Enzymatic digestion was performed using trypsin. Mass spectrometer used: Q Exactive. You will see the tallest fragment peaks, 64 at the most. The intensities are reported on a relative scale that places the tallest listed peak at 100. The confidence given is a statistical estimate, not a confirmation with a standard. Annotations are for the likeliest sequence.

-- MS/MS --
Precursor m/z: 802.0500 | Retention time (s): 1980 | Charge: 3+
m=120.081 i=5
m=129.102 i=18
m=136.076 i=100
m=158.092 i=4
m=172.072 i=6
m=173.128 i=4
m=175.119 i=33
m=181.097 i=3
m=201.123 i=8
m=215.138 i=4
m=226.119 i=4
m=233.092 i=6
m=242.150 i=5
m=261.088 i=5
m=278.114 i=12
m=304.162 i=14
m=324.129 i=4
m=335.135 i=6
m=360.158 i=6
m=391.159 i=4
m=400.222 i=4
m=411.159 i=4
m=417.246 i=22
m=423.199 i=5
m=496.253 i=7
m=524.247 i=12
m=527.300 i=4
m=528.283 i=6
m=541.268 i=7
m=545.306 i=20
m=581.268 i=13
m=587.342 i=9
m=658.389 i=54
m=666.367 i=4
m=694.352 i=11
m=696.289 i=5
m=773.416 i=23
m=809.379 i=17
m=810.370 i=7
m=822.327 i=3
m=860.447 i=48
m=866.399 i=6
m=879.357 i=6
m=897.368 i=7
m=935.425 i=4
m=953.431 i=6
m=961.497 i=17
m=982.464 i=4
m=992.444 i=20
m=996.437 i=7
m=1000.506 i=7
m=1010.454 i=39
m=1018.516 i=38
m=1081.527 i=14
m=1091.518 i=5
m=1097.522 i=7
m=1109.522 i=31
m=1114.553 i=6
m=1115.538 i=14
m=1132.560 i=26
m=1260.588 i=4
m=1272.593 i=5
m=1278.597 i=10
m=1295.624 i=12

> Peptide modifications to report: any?
None.

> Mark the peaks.
* 136.076 = immonium Y
* 158.092 = y1-NH3
* 172.072 = internal NG
* 173.128 = a2
* 175.119 = y1
* 201.123 = b2
* 242.150 = internal LQ
* 278.114 = internal YN
* 304.162 = y2
* 324.129 = internal GEH
* 335.135 = internal YNG
* 400.222 = y3-NH3
* 411.159 = internal SGEH
* 417.246 = y3
* 423.199 = internal HGLD
* 496.253 = a5
* 524.247 = b5
* 528.283 = y4-NH3
* 545.306 = y4
* 581.268 = b6
* 658.389 = y5
* 694.352 = b7
* 773.416 = y6
* 809.379 = b8
* 860.447 = y7
* 866.399 = b9
* 935.425 = b10-H2O
* 953.431 = b10
* 961.497 = y8
* 982.464 = a11
* 992.444 = b11-H2O
* 1000.506 = y9-H2O
* 1010.454 = b11
* 1018.516 = y9
* 1081.527 = a12
* 1091.518 = b12-H2O
* 1109.522 = b12
* 1114.553 = y10-H2O
* 1132.560 = y10
* 1272.593 = b13
* 1278.597 = y11-NH3
* 1295.624 = y11

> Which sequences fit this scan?
ISGEHGLDGSGVYNGTSDLQLER (0.99)

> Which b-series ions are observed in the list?
b2, b5, b6, b7, b8, b9, b10, b11, b12 and b13.

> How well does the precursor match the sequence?
Computed m/z 802.0507, giving -0.9 ppm error.